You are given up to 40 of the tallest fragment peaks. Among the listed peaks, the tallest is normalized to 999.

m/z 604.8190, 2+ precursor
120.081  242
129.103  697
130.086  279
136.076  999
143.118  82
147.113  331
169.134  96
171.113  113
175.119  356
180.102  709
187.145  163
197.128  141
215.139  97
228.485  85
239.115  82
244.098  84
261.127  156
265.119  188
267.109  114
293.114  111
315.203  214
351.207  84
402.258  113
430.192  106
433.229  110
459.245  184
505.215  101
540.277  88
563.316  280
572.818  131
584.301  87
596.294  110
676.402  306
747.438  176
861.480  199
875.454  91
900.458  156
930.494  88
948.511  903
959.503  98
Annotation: 948.511 y9+ | 175.119 y1+ | 676.402 y6+ | 563.316 y5+ | 861.480 y8+ | 747.438 y7+ | 261.127 b2+ | 197.128 b2-CH4SO+ | 572.818 prec-CH4SO++ | 930.494 y9-H2O+
Shortlist:
  LM[Oxidation]SNALSTVTR	0.99
Modifications: oxidation on M2
Explained intensity: 31%
Bond coverage: 6 of 10
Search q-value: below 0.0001
Source protein: Mitochondrial carrier homolog 1 (MTCH1, Q9NZJ7)
Species: Homo sapiens
Measured neutral mass: 1207.623 Da
Residues the ladder does not order: L1-M2, S7-T10

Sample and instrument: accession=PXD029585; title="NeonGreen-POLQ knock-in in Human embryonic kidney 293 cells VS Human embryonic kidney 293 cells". The origin of the sample is Homo sapiens. Recorded for this sample: strain: HEK-293T; material: nuclear extract; extract: mNeonGreen-Trap immunoprecipitation. Proteins were proteolysed with trypsin. Run on Orbitrap Exploris 480, fragmented with HCD.